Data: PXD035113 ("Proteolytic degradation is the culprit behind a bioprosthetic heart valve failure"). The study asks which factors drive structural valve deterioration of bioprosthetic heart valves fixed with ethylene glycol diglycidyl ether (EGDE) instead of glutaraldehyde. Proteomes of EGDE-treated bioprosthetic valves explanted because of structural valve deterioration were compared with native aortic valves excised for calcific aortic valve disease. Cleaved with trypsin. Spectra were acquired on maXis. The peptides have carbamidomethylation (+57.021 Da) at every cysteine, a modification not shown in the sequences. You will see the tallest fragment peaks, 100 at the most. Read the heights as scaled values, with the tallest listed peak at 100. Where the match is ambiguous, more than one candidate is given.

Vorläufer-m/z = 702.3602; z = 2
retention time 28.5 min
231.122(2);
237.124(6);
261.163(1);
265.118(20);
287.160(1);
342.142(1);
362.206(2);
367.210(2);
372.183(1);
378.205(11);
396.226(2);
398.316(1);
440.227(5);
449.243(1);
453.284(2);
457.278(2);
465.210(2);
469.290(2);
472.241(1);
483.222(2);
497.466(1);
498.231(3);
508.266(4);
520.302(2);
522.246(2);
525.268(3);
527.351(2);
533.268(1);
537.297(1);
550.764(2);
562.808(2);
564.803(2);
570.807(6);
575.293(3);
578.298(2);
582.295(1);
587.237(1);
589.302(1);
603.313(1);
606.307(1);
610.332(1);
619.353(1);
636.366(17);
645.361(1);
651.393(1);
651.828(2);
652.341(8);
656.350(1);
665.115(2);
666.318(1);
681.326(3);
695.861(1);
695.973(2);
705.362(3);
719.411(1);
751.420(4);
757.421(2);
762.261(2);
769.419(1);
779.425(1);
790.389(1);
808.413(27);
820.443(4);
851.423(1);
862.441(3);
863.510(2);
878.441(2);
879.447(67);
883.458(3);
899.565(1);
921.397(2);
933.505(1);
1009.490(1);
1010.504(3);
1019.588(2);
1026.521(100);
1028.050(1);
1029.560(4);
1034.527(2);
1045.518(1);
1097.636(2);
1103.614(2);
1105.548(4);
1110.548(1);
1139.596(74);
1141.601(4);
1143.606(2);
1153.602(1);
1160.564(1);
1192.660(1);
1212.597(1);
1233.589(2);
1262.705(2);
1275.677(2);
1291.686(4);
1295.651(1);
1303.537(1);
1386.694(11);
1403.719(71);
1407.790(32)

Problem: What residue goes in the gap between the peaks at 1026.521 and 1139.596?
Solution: The observed gap, 113.075, agrees with the residue mass of leucine or isoleucine (L/I), 113.084.

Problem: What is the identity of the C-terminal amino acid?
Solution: Arginine (R)

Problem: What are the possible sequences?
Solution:
#1 TYIFAGDKFWR: secure

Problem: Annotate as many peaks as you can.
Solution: 237.124 [a2], 265.118 [b2], 378.205 [b3], 440.227 [y7^2], 508.266 [y3], 525.268 [b4], 578.298 [b5-H2O], 606.307 [b10-H2O^2], 636.366 [y4], 651.828 [y10^2], 790.389 [y6-H2O], 808.413 [y6], 878.441 [b8-H2O], 879.447 [y7], 1009.490 [y8-NH3], 1026.521 [y8], 1139.596 [y9], 1403.719 [p]

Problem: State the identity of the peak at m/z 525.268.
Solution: The ion b4 accounts for m/z 525.268: the first 4 residues (TYIF), charge 1+.

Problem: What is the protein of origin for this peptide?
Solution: 72 kDa type IV collagenase (MMP2, P08253), residues 580 to 590.

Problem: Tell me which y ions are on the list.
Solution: y3, y4, y6, y7, y8, y9 and y10.